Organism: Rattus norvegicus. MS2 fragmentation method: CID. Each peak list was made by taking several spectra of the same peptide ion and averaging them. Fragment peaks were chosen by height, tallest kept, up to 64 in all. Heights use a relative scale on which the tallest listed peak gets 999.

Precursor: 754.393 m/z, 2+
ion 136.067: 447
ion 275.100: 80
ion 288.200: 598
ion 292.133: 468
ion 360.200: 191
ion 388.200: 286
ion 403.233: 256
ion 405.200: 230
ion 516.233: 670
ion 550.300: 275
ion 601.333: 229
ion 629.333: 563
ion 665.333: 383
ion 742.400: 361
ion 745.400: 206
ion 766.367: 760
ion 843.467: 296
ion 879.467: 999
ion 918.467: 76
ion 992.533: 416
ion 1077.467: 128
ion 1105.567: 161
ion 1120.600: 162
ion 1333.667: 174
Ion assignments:
m/z 288.200: y2 +IR
m/z 403.233: y3 +D
m/z 550.300: y4 +F
m/z 665.333: y5 +D
m/z 766.367: y6 +T
m/z 879.467: y7 +L
m/z 992.533: y8 +I
m/z 1120.600: y9 +Q
m/z 388.200: b3 +Q[Gln->pyro-Glu]LY
m/z 516.233: b4 +Q
m/z 629.333: b5 +I
m/z 742.400: b6 +L
m/z 843.467: b7 +T
m/z 1105.567: b9 +DF
m/z 1333.667: b11 +DI
m/z 360.200: a3
m/z 601.333: a5
m/z 745.400: p-H2O^2+
m/z 292.133: internal YQ
Suggested sequence: Q[Gln->pyro-Glu]LYQILTDFDIR
Conf.: 0.99
Monoisotopic mass: 1506.7718 Da
Order taken from the database: Q1-Y3